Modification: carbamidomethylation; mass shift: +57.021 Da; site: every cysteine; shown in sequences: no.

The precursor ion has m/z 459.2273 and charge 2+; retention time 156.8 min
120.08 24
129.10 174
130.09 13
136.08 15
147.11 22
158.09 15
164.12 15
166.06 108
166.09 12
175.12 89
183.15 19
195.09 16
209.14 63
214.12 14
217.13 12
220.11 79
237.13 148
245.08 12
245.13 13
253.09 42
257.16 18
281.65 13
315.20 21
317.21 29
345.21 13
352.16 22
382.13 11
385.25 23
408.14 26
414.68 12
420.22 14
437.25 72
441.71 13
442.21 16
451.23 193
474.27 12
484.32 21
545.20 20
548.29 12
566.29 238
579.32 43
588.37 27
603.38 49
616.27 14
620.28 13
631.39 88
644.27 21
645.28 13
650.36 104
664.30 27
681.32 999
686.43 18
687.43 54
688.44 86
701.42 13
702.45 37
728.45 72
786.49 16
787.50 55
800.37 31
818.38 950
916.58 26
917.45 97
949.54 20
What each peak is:
ion	m/z
y5	681.32
y6	818.38
y4	566.29
b2	237.13
prec	917.45
y1	175.12
y3	437.25
a2	209.14
HD internal	253.09
y6-H2O	800.37
y5-NH3	664.30
DEY internal	408.14
b3	352.16
b5	644.27
HDEY internal	545.20
y2-NH3	257.16
y1-NH3	158.09
imm(Y)	136.08
a5	616.27
y3-NH3	420.22
y4-H2O	548.29
DE internal	245.08
Leading candidate: VHDEYVR
Chance of being right: 0.99
Modified residues: none | Formula: C40H60N12O13 | Theoretical neutral mass: 916.4403 Da | Precursor mass error: -0.3 ppm | Intensity explained: 64% | Cleavages seen: 6 of 6 | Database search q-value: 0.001 | Order not shown by the fragments: none

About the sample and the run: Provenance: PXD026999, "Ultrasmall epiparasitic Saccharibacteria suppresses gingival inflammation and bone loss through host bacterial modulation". Derived from Schaalia odontolytica. The sample: material: cell wall; medium: brain heart infusion (BHI) broth; time: 24 h growth; extract: mutanolysin-released cell wall proteins. The protease here was trypsin. Acquisition was done on Orbitrap Fusion.